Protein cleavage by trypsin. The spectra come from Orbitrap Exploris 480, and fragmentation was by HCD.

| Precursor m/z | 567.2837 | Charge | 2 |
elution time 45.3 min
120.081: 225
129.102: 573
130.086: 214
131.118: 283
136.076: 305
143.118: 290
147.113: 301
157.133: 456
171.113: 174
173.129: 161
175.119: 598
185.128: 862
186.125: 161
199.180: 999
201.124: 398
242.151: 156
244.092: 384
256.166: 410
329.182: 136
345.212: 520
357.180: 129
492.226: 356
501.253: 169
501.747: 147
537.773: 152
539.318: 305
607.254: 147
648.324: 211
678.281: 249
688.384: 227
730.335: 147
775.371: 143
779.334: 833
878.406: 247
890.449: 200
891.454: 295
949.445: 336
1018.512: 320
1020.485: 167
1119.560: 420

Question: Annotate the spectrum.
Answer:
- a2, 157.13
- y1, 175.12
- b2, 185.13
- internal-AAV, 242.15
- b3, 256.17
- y4, 492.23
- y10-H2O++, 501.75
- y5, 607.25
- y6, 678.28
- y7, 779.33
- y8, 878.41
- y9, 949.45
- y10, 1020.49

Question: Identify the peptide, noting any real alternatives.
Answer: LAAVTADMADR (0.99)

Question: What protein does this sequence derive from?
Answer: 5-methyltetrahydropteroyltriglutamate--homocysteine methyltransferase (metE, Q1LEK0), residues 403 to 413.